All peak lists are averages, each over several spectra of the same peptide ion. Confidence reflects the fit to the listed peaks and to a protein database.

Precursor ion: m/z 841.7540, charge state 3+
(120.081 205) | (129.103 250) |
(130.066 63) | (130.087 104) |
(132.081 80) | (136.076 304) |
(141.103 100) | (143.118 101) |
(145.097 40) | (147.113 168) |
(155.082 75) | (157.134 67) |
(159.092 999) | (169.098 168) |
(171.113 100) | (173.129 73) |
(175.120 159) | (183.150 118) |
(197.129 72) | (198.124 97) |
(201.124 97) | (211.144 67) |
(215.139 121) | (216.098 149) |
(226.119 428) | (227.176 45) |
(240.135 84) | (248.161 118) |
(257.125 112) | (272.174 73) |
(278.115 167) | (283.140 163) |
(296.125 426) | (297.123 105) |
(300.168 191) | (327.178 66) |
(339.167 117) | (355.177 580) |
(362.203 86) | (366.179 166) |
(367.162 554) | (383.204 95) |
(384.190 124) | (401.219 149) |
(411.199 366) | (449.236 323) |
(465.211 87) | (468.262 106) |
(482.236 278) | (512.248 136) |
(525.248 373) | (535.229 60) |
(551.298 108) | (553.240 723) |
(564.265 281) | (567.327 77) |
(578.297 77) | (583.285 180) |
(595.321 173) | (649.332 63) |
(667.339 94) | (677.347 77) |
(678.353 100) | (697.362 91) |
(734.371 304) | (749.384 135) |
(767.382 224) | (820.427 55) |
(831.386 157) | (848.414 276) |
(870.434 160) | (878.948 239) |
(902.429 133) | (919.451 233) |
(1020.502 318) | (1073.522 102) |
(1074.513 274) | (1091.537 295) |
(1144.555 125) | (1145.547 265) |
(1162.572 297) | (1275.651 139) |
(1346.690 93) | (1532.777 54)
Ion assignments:
y1 147.113
y2 248.161
y3 362.203
y4 449.236
y5 564.265
y6 677.347
y7 734.371
y8 848.414
y9 919.451
y10 1020.502
y11 1091.537
y12 1162.572
y13 1275.651
y14 1346.690
y18++ 878.948
b3 296.125
b4 367.162
b5 553.240
b7 767.382
y1-H2O 129.103
y1-NH3 130.087
y8-NH3 831.386
y9-NH3 902.429
y11-H2O 1073.522
y11-NH3 1074.513
y12-H2O 1144.555
y12-NH3 1145.547
y18-NH3++ 870.434
b3-H2O 278.115
b5-H2O 535.229
a4 339.167
a5 525.248
internal PA-CO 141.103
internal GI-CO 143.118
internal PA 169.098
internal GI 171.113
internal LT-H2O 197.129
internal PQ-CO 198.124
internal LT 215.139
internal NT 216.098
internal PQ 226.119
internal GQA 257.125
internal WL-CO 272.174
internal PQG 283.140
internal WL 300.168
internal PAW 355.177
internal WLT-H2O 383.204
internal TPQG 384.190
internal WLT 401.219
internal PQGQ 411.199
internal PAWL 468.262
internal PQGQA 482.236
internal PQGQAL 595.321
Imm-W 159.092
Putative peptide: Q[Gln->pyro-Glu]SPAWLTPQGQALAATANGIDSNTK 0.99
Molecular formula: C109H171N31O38
Calculated monoisotopic mass: 2522.2401 Da
Share of listed intensity explained: 80%
Backbone bonds with an ion: 18 of 24

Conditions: Source organism: Escherichia coli. The fragments were produced by HCD.